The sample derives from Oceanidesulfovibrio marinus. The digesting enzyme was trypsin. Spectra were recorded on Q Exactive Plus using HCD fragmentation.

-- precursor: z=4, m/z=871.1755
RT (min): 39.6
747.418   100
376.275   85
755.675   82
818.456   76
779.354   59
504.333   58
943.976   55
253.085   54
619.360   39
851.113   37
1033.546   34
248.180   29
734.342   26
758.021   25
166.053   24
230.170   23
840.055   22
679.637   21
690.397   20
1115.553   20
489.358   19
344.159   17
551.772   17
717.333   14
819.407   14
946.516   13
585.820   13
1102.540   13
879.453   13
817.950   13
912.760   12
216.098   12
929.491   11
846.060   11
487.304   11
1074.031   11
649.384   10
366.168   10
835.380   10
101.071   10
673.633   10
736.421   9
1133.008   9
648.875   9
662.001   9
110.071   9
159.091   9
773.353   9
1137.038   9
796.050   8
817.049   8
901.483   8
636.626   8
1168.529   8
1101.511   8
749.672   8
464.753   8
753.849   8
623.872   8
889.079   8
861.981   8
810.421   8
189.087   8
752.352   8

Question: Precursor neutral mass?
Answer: Taking the proton mass 1.00728 off the m/z and then multiplying by 4 gives 3480.673 Da.

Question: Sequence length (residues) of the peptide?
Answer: It has 26 residues.

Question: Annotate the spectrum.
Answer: 376.275 [y1 +K[TMT6plex]], 504.333 [y2 +Q], 619.360 [y3 +D], 690.397 [y4 +A], 747.418 [y5 +G], 818.456 [y6 +A], 946.516 [y7 +Q], 1033.546 [y8 +S], 1102.540 [b7], 551.772 [b7^2+], 753.849 [b10^2+ +M[Oxidation]WA], 835.380 [b11^2+ +Y], 636.626 [b13^3+ +HT], 679.637 [b14^3+ +E], 717.333 [b15^3+ +L], 1133.008 [b16^2+ +D], 755.675 [b16^3+], 1168.529 [b17^2+ +A], 779.354 [b17^3+], 817.049 [b18^3+ +L], 846.060 [b19^3+ +S], 487.304 [y2-NH3], 929.491 [y7-NH3], 464.753 [y7-H2O^2+], 216.098 [int(SQ)], 344.159 [int(SQAG)], 101.071 [Imm-Q], 110.071 [Imm-H], 159.091 [Imm-W], 230.170 [tag ion]

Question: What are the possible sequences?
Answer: {"[TMT6plex]-M[Oxidation]EPLRDDM[Oxidation]WAYHTELDALSQAGADQK[TMT6plex]": "99%"}

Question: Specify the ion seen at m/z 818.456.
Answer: The peak at m/z 818.456 is assigned to y6, which represents the last 6 residues (AGADQK), charge 1+.

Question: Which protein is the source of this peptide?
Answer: Periplasmic heavy metal sensor (E8L03_14765, A0ABX6NHL0), residues 67 to 92; number of other genes with the same peptide: 1.

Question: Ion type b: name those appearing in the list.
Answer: b7, b10, b11, b13, b14, b15, b16, b17, b18 and b19.

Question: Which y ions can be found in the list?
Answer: y1, y2, y3, y4, y5, y6, y7 and y8.